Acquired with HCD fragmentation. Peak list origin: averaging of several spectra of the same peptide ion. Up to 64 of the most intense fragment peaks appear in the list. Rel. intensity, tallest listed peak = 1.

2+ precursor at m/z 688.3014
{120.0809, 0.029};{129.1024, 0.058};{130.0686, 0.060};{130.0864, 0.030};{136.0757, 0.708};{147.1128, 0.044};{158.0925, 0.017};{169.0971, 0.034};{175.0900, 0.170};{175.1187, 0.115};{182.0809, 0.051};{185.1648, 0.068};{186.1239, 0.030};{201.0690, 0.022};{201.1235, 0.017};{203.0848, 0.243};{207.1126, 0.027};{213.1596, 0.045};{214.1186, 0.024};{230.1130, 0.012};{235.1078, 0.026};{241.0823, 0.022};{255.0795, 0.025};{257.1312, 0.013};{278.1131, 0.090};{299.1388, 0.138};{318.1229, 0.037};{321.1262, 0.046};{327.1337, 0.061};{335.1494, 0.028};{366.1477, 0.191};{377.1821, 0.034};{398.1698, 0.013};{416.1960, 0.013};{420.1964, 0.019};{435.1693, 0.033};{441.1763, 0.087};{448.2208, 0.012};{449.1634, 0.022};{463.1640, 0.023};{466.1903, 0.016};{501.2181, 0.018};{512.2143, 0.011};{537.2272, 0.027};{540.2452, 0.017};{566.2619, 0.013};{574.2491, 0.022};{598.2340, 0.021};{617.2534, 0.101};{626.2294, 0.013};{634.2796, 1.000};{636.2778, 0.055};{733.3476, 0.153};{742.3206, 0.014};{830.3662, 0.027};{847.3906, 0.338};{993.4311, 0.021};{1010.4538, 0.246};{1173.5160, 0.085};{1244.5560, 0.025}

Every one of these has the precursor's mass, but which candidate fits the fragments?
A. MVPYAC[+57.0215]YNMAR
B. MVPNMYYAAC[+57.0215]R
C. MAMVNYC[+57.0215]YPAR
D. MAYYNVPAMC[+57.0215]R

MAYYNVPAMC[+57.0215]R, labeled D.

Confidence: firm, 99%
Assignments:
mz,ion
175.1187,y1+
335.1494,y2+
466.1903,y3+
537.2272,y4+
634.2796,y5+
733.3476,y6+
847.3906,y7+
1010.4538,y8+
1173.5160,y9+
1244.5560,y10+
203.0848,b2+
366.1477,b3+
742.3206,b6+
158.0925,y1-NH3+
318.1229,y2-NH3+
449.1634,y3-NH3+
617.2534,y5-NH3+
830.3662,y7-NH3+
993.4311,y8-NH3+
626.2294,b5-NH3+
175.0900,a2+
169.0971,internal PA
186.1239,internal NV-CO
207.1126,internal AY-CO
214.1186,internal NV
235.1078,internal AY
278.1131,internal YN
299.1388,internal YY-CO
327.1337,internal YY
377.1821,internal YNV
398.1698,internal AYY
441.1763,internal YYN
512.2143,internal AYYN
540.2452,internal YYNV
136.0757,imm. Y